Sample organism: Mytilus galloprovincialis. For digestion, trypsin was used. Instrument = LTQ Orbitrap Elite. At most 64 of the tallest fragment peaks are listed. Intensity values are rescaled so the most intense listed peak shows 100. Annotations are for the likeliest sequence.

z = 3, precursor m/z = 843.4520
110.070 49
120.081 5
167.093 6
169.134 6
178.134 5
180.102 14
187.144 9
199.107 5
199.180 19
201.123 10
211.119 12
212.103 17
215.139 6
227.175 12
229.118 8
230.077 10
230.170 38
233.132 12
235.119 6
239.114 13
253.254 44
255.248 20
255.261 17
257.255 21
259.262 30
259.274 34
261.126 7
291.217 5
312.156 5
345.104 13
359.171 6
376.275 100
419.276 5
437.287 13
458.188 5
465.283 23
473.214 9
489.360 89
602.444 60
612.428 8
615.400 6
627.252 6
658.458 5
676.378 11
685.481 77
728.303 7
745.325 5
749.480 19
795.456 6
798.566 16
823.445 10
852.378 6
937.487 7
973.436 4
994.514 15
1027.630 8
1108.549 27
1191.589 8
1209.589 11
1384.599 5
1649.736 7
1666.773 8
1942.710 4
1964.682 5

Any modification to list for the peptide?
Yes. The peptide carries the following: oxidation on M17 and a TMT 6/10/11-plex tag on K20.

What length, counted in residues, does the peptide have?
Length: 20 residues.

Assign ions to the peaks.
376.275 (y1 +K[TMT6plex]), 489.360 (y2 +I), 602.444 (y3 +L), 749.480 (y4 +M[Oxidation]), 227.175 (b2 +II), 465.283 (b4 +TH), 676.378 (b6 +PN), 823.445 (b7 +F), 937.487 (b8 +N), 994.514 (b9 +G), 1108.549 (b10 +N), 1209.589 (b11 +T), 1666.773 (b15), 685.481 (y4-CH4SO), 798.566 (y5-CH4SO), 1027.630 (y7-CH4SO), 1191.589 (b11-H2O), 199.180 (a2), 437.287 (a4), 795.456 (a7), 187.144 (int IT-CO), 201.123 (int LD-CO), 211.119 (int TH-CO), 212.103 (int PN), 215.139 (int IT), 229.118 (int LD), 230.077 (int DN), 233.132 (int IM[Oxidation]-CO), 235.119 (int HP), 239.114 (int TH), 261.126 (int IM[Oxidation]), 345.104 (int DND), 359.171 (int PNF), 458.188 (int LDND), 473.214 (int PNFN), 110.070 (immonium H), 120.081 (immonium F), 230.170 (cleaved tag)

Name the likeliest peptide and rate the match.
IITHPNFNGNTLDNDIM[Oxidation]LIK[TMT6plex] (99%)

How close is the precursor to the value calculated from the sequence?
The expected m/z is 843.4509, making the error +1.4 ppm.